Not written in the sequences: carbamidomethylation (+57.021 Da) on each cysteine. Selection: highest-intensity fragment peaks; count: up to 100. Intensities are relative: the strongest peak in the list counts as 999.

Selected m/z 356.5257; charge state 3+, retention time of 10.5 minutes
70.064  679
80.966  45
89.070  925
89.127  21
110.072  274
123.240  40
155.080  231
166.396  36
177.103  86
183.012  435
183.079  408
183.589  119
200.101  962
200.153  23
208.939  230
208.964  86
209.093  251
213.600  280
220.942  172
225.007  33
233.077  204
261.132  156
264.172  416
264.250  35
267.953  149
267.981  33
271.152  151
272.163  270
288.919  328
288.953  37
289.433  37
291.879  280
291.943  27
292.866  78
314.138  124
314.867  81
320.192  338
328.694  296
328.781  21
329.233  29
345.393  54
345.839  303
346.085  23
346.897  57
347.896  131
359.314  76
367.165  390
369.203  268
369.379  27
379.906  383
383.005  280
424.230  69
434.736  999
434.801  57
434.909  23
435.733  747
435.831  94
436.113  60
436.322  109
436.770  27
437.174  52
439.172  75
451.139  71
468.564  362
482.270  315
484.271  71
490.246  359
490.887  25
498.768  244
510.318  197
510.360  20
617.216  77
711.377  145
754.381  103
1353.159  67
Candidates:
1) AQPDEPVRR | highly likely, 95%
Formula: C44H74N16O15
Calculated mass: 1066.5520 Da
Precursor mass error: +3.1 ppm
Explained intensity: 34%
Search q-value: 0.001
From protein: PTS sugar transporter subunit IIC (ptsB, I3R4V6)
Position in protein: 136-144
Protein's organism: Haloferax mediterranei
Observed mass: 1066.555 Da
Order taken from the database: P3-D4, P6-R9
What each peak is:
| m/z | ion |
|---|---|
| 70.06 | imm. P |
| 183.08 | b2-NH3 |
| 200.10 | b2 |
| 264.17 | y4++ |
| 328.69 | y5++ |
| 434.74 | y7++ |
| 482.27 | internal-EPVR |
| 490.25 | y8-NH3++ |
| 498.77 | y8++ |
| 510.32 | y4-NH3 |
| 754.38 | y6-NH3 |

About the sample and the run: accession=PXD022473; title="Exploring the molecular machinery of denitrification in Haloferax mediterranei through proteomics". The sample originates from Haloferax mediterranei ATCC 33500. Experimental condition: strain: R-4 (ATCC 33500); material: membrane fraction (detergent micelles); genotype: wild type; treatment: anaerobic with 50 mM nitrate (denitrifying); time: 6 days anaerobic incubation; medium: 20% salt water with 0.5% yeast extract; extract: Triton X-100 solubilised membrane proteins; method: reversed-phase peptide LC, positive ESI QTOF, Auto MS/MS. Digestion was done with trypsin. Fragmentation technique: CID.